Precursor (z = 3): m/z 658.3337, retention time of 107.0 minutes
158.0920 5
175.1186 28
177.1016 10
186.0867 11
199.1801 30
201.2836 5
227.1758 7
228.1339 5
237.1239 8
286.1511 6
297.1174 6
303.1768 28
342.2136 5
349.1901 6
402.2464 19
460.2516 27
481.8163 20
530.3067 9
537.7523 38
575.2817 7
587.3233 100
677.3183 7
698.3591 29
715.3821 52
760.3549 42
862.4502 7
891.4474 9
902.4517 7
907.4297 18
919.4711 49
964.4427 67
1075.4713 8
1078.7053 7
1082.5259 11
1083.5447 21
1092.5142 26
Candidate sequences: {"VKNLGDTYYGFQGQVQR": 0.99}
Modified residues: none | Elemental formula: C88H133N25O27 | Precursor mass error: -0.5 ppm | Share of listed intensity explained: 51% | Bond coverage: 10 of 16 | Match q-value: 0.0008 | Residues whose order the peaks leave open: V1-N3, L4-Y8
Assigned peaks: 175.1186 y1, 303.1768 y2, 402.2464 y3, 530.3067 y4, 587.3233 y5, 715.3821 y6, 862.4502 y7, 919.4711 y8, 1082.5259 y9, 342.2136 b3, 891.4474 b8, 158.0920 y1-NH3, 286.1511 y2-NH3, 698.3591 y6-NH3, 902.4517 y8-NH3, 186.0867 int. QG, 228.1339 int. NL

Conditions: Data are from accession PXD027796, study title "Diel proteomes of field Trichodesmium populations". Sample details: organism: Trichodesmium; material: colonies of mixed morphology; setting: open ocean surface, subtropical Atlantic; extract: SDS protein extract, tryptic digest. Protein digestion was performed with trypsin. The mass spectrometer was Q Exactive HF.